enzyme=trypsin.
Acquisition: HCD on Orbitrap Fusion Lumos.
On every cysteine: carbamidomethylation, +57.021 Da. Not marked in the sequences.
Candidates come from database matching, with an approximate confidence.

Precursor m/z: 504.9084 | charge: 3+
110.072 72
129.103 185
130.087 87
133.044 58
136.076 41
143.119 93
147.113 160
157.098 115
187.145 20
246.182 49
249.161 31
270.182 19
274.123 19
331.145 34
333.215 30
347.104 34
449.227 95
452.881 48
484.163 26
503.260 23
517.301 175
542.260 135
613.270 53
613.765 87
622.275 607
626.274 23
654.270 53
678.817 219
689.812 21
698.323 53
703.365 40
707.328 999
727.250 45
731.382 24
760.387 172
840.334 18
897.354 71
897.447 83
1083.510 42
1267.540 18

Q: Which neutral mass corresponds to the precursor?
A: It comes to 1511.703 Da, via (m/z − 1.00728) × 3.

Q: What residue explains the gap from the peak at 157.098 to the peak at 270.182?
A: The gap amounts to 113.084; the matching residue is leucine or isoleucine (L/I) at residue mass 113.084.

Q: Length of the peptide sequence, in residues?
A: Residues: 15.

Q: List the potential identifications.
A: VGICGEHGGEPSSVK
Probability correct: 99%

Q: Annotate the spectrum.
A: 110.072 (Imm-H) | 129.103 (a2) | 130.087 (y1-17) | 133.044 (Imm-C(cam)) | 147.113 (y1) | 157.098 (b2) | 246.182 (y2) | 270.182 (b3) | 274.123 (int. IC) | 331.145 (int. GIC) | 333.215 (y3) | 347.104 (int. CGE) | 449.227 (y9^2+) | 452.881 (y13^3+) | 484.163 (int. CGEH) | 517.301 (y5) | 542.260 (y11^2+) | 613.270 (y12-18^2+) | 613.765 (y12-17^2+) | 622.275 (y12^2+) | 678.817 (y13^2+) | 698.323 (y14-18^2+) | 703.365 (y7) | 707.328 (y14^2+) | 760.387 (y8) | 897.447 (y9) | 1083.510 (y11) | 1267.540 (b13)